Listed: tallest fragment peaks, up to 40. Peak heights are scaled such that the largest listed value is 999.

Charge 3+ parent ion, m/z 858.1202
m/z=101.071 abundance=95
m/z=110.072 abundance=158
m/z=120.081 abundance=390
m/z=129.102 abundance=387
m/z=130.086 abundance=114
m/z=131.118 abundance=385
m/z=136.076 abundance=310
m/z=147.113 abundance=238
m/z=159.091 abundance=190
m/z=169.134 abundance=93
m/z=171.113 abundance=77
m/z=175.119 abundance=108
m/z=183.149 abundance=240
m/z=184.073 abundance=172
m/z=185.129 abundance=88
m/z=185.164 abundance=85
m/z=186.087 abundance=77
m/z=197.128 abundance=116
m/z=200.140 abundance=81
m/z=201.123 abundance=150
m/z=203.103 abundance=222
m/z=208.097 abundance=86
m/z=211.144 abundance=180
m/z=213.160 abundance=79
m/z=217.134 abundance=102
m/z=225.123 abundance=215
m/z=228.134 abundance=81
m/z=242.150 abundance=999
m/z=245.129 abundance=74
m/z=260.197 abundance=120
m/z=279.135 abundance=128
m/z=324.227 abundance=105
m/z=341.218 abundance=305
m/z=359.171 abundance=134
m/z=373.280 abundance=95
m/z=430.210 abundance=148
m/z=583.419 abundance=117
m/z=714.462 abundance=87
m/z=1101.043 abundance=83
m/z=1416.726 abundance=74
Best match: LQVLSPFNAWN[+0.9840]GKDATDMPILIK
Confidence: 0.75
Measured neutral mass: 2571.339 Da
Peak assignments: 147.113 y1; 260.197 y2; 373.280 y3; 583.419 y5; 714.462 y6; 242.150 b2; 341.218 b3; 129.102 y1-H2O; 130.086 y1-NH3; 225.123 b2-NH3; 183.149 int PI-CO; 185.164 int VL-CO; 186.087 int NA; 200.140 int QV-CO; 201.123 int LS; 211.144 int PI; 213.160 int VL; 217.134 int PF-CO; 228.134 int QV; 245.129 int PF; 324.227 int PIL; 359.171 int PFN; 430.210 int PFNA; 101.071 imm Q; 120.081 imm F; 159.091 imm W

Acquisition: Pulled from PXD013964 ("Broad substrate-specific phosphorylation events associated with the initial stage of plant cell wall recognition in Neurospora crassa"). The biological material was derived from Neurospora crassa. Mycelia lysed, reduced, alkylated, trypsin digested, C18 desalted; 200 µg peptides enriched for phosphopeptides by Fe3+-NTA IMAC; label-free LC-MS/MS on Q Exactive (HF) for global and phospho-proteome. Sample details: strain: FGSC 2489; genotype: wild type; medium: Vogel's salts, pre-grown on 2% sucrose; treatment: glucomannodextrins; dose: 2 mM; time: 2 minute. Protease used: trypsin.